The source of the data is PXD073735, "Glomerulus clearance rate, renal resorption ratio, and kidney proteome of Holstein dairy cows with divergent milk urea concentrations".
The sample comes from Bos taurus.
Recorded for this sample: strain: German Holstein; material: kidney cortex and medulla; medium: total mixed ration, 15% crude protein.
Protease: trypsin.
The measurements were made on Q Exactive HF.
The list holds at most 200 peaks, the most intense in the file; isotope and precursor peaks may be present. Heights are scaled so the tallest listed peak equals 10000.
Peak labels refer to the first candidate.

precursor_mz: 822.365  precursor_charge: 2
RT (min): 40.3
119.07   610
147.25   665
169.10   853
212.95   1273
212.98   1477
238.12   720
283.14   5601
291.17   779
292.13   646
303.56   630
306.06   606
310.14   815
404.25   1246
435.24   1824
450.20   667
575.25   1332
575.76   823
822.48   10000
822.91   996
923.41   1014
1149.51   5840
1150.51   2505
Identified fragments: 169.10 (PA internal), 283.14 (PAN internal), 292.13 (b_3-H2O), 310.14 (b_3), 435.24 (y_3), 575.25 (y_9(2+)), 575.76 (y_9(2+) M+1), 923.41 (y_7), 1149.51 (y_9), 1150.51 (y_9 M+1)
Likeliest peptide: (-17.03)-QTPANPETEEEPYR
Confidence: 90%
Backbone bonds with an ion: 4 of 13; From protein: Metaxin-1 (MTX1, Q2TBS1)